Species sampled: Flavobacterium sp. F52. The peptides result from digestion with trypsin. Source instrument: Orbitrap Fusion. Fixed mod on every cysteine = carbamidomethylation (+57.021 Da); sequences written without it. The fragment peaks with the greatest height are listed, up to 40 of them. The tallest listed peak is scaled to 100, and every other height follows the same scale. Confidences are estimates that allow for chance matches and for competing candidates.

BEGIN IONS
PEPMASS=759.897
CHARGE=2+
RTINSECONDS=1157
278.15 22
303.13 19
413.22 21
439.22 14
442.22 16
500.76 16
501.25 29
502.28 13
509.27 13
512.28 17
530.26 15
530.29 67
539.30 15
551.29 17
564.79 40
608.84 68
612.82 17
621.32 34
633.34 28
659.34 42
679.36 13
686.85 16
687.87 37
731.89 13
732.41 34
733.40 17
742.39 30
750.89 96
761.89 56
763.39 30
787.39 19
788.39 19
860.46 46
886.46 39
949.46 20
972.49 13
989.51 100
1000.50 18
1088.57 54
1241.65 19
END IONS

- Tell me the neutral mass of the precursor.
  In daltons, 1517.779, from (m/z − 1.00728) × 2.

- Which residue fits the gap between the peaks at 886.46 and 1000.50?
  The gap comes to 114.04. The residue that fits is asparagine (N), residue mass 114.04.

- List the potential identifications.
  1. GSGTKVEQVNQLMK (prob. 0.99)

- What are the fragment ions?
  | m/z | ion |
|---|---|
| 278.15 | y2 |
| 303.13 | b4 |
| 413.22 | b5-H2O |
| 500.76 | b10++ |
| 502.28 | y4-NH3 |
| 512.28 | b6-H2O |
| 530.29 | b6 |
| 564.79 | b11++ |
| 608.84 | y10++ |
| 612.82 | b12-NH3++ |
| 621.32 | b12++ |
| 633.34 | y5 |
| 659.34 | b7 |
| 679.36 | y12-NH3++ |
| 686.85 | b13++ |
| 687.87 | y12++ |
| 732.41 | y6 |
| 750.89 | parent-H2O++ |
| 787.39 | b8 |
| 788.39 | b8 isotope |
| 860.46 | y7 |
| 886.46 | b9 |
| 972.49 | y8-NH3 |
| 989.51 | y8 |
| 1000.50 | b10 |
| 1088.57 | y9 |
| 1241.65 | b12 |